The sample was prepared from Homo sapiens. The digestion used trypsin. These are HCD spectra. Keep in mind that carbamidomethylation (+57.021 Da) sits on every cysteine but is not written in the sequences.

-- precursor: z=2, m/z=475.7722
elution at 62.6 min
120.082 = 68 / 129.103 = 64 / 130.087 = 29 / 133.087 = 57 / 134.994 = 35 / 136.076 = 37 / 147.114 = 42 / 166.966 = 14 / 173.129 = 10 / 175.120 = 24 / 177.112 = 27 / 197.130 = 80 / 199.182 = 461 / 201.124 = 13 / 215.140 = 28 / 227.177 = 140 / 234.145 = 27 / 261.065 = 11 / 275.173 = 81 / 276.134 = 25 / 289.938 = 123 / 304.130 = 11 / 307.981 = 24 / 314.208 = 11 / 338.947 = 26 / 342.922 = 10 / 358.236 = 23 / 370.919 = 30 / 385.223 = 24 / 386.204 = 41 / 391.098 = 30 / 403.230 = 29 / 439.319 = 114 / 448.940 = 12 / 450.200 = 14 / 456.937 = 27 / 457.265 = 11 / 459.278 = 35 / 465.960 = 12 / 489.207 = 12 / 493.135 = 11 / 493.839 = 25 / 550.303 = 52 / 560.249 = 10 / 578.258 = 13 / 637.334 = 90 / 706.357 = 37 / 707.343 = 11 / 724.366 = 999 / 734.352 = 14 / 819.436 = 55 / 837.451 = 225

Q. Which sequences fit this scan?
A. ILSSFQGAK
Confidence: 99%

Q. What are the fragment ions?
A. 120.082 immonium F; 129.103 y_1-H2O; 130.087 y_1-NH3; 147.114 y_1; 199.182 a_2; 201.124 y_2-NH3; 227.177 b_2; 275.173 y_3; 276.134 internal-FQ; 314.208 b_3; 385.223 y_4-H2O; 386.204 y_4-NH3; 403.230 y_4; 450.200 internal-SSFQ; 550.303 y_5; 637.334 y_6; 706.357 y_7-H2O; 707.343 y_7-NH3; 724.366 y_7; 819.436 y_8-H2O; 837.451 y_8

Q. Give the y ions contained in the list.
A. y1, y3, y4, y5, y6, y7 and y8.